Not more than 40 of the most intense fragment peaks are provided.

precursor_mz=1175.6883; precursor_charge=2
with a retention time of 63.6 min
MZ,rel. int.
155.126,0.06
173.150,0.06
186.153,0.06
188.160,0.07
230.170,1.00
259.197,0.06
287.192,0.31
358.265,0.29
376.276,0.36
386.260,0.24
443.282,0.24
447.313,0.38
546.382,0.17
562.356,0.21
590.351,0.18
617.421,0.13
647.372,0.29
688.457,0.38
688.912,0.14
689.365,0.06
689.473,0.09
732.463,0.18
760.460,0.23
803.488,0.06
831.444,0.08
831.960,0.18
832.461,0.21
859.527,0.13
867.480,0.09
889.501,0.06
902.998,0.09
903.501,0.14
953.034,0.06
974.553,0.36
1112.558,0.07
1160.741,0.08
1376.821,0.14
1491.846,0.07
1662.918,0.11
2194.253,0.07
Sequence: [TMT6plex]-GVGFGLVDSEK[TMT6plex]DAAVAK[TMT6plex] (confidence 0.99)
Elemental formula: C97[13C]12H179N22[15N]3O31 | Calculated mass: 2349.3512 Da | Mass error: +4.6 ppm | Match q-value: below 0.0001 | Taxon: Mus musculus | Precursor neutral mass: 2349.362 Da
Explained peaks: 376.276 = y1, 447.313 = y2, 546.382 = y3, 617.421 = y4, 688.457 = y5, 803.488 = y6, 1160.741 = y7, 1376.821 = y9, 688.912 = y9++, 1491.846 = y10, 287.192 = b1, 386.260 = b2, 443.282 = b3, 590.351 = b4, 647.372 = b5, 760.460 = b6, 859.527 = b7, 974.553 = b8, 1662.918 = b12, 831.960 = b12++, 867.480 = b13++, 902.998 = b14++, 259.197 = a1, 358.265 = a2, 562.356 = a4, 732.463 = a6, 689.365 = DSEK[TMT6plex] internal, 230.170 = tag ion, 832.461 = b12++ M+1, 903.501 = b14++ M+1

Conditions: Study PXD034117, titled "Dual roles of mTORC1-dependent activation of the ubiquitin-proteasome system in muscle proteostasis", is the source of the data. The sample was obtained from Mus musculus. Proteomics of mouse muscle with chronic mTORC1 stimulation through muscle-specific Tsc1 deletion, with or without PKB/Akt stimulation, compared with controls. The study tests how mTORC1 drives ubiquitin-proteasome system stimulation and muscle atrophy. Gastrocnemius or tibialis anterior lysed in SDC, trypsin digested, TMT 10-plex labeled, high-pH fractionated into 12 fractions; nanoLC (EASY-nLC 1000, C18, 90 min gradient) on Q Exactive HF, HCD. Recorded for this sample: material: skeletal muscle. Protein digestion was performed with trypsin. MS used: Q Exactive HF.